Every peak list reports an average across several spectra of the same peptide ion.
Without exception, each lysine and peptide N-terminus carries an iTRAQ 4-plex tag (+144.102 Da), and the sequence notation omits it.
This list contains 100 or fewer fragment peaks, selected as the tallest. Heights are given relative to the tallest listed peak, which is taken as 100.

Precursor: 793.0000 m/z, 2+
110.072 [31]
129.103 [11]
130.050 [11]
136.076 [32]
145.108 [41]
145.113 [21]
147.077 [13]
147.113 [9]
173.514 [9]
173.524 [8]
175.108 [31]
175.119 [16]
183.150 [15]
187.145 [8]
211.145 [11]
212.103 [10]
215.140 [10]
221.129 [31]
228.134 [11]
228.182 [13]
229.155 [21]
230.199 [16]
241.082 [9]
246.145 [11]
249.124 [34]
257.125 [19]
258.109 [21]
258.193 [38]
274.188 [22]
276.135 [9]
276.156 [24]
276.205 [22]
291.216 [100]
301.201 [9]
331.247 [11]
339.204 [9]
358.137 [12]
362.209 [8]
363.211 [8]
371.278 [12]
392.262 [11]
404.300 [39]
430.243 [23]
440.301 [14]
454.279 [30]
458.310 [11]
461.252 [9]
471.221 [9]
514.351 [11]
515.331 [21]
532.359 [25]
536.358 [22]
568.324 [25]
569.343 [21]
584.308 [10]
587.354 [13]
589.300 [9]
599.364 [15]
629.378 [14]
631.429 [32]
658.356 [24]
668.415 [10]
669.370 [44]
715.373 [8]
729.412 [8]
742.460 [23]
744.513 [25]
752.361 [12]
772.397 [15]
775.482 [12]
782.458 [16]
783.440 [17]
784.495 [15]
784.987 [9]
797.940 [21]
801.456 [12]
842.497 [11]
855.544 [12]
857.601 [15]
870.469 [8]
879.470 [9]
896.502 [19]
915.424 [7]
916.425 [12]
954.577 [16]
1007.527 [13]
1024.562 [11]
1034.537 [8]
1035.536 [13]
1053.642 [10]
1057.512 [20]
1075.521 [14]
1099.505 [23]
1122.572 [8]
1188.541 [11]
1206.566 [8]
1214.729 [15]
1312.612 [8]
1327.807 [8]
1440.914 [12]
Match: LINNEIIVQLK
Estimated confidence: confident
PTMs: only the fixed ones
Annotated peaks: 145.108 [intact tag], 230.199 [a1], 258.193 [b1], 274.188 [y1-NH3], 291.216 [y1], 358.137 [int NNE], 371.278 [b2], 404.300 [y2], 471.221 [int INNE], 514.351 [y3-H2O], 515.331 [y3-NH3], 532.359 [y3], 599.364 [b4], 631.429 [y4], 744.513 [y5], 784.495 [precursor-NH3 2+], 784.987 [precursor-NH3 2+ M+1], 857.601 [y6], 954.577 [b7], 1053.642 [b8], 1214.729 [y9], 1327.807 [y10]

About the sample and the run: Species: Plasmodium falciparum. Which fragmentation method? HCD.